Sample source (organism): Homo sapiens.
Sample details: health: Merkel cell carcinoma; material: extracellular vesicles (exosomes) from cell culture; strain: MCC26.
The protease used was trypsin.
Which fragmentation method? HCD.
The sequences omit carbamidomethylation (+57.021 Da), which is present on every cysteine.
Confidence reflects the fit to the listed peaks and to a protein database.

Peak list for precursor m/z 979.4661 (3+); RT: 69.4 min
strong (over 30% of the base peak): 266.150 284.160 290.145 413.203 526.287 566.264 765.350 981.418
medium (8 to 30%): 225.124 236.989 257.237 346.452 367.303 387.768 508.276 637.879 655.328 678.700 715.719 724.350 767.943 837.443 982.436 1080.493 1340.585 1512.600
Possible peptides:
- (+42.01)-LQELESLIANLGTGDEMVTDQAFEDR, probability 90%
Monoisotopic mass: 2935.3757 Da
Matched intensity: 66%
Bonds covered: 9 of 25
Protein match: Laminin subunit gamma-1 (LAMC1, P11047)
Residues: 1049-1074
Stretches of unproven order: L1-Q2, S6-D15, E16-M17, T19-D20, Q21-E24, D25-R26
Explained peaks: 290.145 = y2, 765.350 = y6, 981.418 = y8, 1080.493 = y9, 1340.585 = y11, 284.160 = b2, 413.203 = b3, 526.287 = b4, 655.328 = b5, 266.150 = b2-H2O, 508.276 = b4-H2O, 724.350 = b6-H2O